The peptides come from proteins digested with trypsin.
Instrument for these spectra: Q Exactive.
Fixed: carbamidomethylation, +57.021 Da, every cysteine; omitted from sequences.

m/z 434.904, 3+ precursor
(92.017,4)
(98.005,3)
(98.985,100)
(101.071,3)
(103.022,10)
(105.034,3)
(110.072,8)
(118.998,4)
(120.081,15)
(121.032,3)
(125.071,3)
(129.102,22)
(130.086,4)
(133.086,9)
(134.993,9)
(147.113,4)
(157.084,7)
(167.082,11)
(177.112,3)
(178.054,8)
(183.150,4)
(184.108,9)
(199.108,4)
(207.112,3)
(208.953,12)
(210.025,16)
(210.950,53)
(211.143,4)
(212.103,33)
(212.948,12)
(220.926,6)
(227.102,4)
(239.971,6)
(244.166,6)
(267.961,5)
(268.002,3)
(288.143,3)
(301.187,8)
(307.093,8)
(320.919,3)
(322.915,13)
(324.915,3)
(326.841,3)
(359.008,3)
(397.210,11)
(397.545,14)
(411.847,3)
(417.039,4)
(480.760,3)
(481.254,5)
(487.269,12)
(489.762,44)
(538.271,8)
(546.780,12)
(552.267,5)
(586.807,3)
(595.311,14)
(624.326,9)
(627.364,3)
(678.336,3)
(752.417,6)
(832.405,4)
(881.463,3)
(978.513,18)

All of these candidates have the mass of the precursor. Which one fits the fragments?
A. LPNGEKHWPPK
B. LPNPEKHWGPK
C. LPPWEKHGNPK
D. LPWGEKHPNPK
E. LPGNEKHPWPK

B: LPNPEKHWGPK. The b and y ion matches total 7 for A, 12 for B, 5 for C, 5 for D and 5 for E.

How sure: 0.99
Fragment assignments: y8++ 489.762; y1-H2O+ 129.102; y8+ 978.513; y10++ 595.311; y10+++ M+1 397.545; y9++ 546.780; y4+ 487.269; y10+++ 397.210; y5+ 624.326; H immonium 110.072; y3+ 301.187; y9-NH3++ 538.271; y6+ 752.417; y2+ 244.166; y8-NH3++ 481.254; b2+ 211.143; y1+ 147.113; y1-NH3+ 130.086; a2+ 183.150; y8+++ 326.841; y7+ 881.463; y8-H2O++ 480.760; PEKHW internal 678.336